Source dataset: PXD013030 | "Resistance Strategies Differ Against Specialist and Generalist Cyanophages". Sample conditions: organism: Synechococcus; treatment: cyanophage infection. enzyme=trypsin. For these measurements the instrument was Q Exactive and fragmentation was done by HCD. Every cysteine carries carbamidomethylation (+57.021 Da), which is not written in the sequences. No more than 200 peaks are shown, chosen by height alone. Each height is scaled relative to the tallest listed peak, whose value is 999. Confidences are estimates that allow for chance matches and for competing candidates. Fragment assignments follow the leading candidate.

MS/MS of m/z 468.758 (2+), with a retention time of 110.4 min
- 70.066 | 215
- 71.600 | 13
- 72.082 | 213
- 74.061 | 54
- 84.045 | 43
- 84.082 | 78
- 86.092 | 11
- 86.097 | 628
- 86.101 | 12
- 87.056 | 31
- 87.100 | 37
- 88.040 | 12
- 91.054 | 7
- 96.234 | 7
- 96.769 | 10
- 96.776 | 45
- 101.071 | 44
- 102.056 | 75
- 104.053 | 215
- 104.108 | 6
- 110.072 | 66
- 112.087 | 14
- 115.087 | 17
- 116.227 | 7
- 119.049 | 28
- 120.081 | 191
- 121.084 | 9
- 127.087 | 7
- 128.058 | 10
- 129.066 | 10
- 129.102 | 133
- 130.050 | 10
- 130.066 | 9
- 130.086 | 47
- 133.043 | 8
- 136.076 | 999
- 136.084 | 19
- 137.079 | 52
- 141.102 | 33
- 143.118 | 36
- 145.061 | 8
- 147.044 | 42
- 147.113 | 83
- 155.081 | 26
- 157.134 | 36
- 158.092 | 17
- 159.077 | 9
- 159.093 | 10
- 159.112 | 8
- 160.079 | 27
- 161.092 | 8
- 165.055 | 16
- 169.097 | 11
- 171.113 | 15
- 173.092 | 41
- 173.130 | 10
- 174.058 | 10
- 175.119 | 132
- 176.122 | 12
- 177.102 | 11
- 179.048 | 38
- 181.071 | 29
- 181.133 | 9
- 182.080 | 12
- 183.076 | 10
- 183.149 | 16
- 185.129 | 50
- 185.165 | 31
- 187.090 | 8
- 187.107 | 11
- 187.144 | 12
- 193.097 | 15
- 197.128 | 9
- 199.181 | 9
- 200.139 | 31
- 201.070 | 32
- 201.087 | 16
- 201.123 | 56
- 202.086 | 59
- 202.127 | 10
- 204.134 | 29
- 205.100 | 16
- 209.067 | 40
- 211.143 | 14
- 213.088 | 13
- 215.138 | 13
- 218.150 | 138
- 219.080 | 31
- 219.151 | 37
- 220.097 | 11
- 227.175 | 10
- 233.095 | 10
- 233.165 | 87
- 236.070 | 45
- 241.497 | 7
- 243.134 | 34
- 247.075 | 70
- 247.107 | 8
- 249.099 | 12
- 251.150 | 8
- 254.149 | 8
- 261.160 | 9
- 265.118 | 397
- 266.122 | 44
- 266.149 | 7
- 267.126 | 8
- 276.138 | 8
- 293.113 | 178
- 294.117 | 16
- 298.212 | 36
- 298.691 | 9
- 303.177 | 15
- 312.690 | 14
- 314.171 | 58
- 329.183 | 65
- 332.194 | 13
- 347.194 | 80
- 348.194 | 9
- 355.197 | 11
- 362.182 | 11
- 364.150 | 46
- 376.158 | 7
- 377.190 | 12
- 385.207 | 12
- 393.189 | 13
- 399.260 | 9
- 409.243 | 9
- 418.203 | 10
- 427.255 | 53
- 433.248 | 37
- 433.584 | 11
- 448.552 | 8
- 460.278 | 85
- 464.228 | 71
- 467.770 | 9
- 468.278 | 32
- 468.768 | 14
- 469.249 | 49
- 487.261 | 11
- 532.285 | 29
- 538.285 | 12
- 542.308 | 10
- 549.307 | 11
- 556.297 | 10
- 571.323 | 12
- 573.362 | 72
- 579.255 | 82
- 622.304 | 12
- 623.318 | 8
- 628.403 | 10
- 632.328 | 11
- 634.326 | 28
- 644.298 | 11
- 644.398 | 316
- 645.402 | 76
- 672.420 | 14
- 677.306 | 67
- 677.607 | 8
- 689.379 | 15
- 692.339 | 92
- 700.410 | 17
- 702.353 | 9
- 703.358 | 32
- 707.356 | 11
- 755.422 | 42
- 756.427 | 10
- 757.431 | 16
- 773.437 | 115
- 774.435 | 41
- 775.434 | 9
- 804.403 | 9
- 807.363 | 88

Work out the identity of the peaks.
m/z 147.113: y1
m/z 218.150: y2
m/z 347.194: y3
m/z 460.278: y4
m/z 573.362: y5
m/z 644.398: y6
m/z 773.437: y7
m/z 293.113: b2
m/z 364.150: b3
m/z 129.102: y1-H2O
m/z 130.086: y1-NH3
m/z 200.139: y2-H2O
m/z 201.123: y2-NH3
m/z 329.183: y3-H2O
m/z 755.422: y7-H2O
m/z 265.118: a2
m/z 157.134: internal AL-CO
m/z 173.092: internal EA-CO
m/z 183.076: internal EA-H2O
m/z 185.129: internal AL
m/z 199.181: internal LL-CO
m/z 201.087: internal EA
m/z 215.138: internal LE-CO
m/z 227.175: internal LL
m/z 243.134: internal LE
m/z 298.212: internal ALL
m/z 314.171: internal EAL
m/z 427.255: internal EALL
m/z 84.045: imm E-H2O
m/z 84.082: imm K-NH3
m/z 86.097: imm L/I
m/z 102.056: imm E
m/z 136.076: imm Y
m/z 87.100: imm L/I iso1
m/z 137.079: imm Y iso1
m/z 202.127: y2-NH3 iso1
m/z 219.151: y2 iso1
m/z 266.122: a2 iso1
m/z 267.126: a2 iso2
m/z 294.117: b2 iso1
m/z 348.194: y3 iso1
m/z 645.402: y6 iso1
m/z 756.427: y7-H2O iso1
m/z 774.435: y7 iso1
m/z 775.434: y7 iso2

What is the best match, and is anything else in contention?
YEALLEAK [0.99]

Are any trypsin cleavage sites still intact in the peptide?
The peptide contains none.

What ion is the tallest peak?
Ion: imm Y. m/z: 136.076. Corresponds to the immonium ion of tyrosine.